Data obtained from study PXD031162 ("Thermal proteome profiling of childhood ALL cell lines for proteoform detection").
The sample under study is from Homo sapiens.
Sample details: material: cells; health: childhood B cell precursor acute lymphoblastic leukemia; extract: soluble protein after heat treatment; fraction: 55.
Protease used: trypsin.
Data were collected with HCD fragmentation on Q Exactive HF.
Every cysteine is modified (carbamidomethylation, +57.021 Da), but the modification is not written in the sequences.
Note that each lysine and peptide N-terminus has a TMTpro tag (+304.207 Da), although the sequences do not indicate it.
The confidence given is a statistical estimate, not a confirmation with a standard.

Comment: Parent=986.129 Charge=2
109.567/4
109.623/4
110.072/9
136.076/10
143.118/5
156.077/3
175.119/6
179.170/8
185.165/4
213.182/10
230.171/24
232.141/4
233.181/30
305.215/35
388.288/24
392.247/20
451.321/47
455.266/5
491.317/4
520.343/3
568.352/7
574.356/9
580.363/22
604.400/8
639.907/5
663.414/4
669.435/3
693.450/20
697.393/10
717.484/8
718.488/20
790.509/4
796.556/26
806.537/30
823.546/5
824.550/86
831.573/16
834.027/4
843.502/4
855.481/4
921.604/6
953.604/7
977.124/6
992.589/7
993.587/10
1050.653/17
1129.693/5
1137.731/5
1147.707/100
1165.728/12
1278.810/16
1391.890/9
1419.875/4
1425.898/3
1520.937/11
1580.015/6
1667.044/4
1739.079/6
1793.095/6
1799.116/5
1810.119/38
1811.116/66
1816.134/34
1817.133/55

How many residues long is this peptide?
Residue count: 9.

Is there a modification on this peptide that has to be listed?
Modifications to report: none.

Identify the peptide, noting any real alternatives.
SKPPFLLEK (prob. 99%)

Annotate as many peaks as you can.
451.32: y1; 580.36: y2; 693.45: y3; 806.54: y4; 953.60: y5; 1050.65: y6; 1147.71: y7; 574.36: y7++; 1580.02: y8; 790.51: y8++; 392.25: b1; 824.55: b2; 921.60: b3; 1165.73: b5; 1278.81: b6; 639.91: b6++; 1391.89: b7; 1520.94: b8; 1129.69: y7-H2O; 796.56: a2; 1137.73: a5; 977.12: p-H2O++; 455.27: int. PPFL; 568.35: int. PPFLL; 697.39: int. PPFLLE; 305.22: tag ion

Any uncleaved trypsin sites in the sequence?
There are none.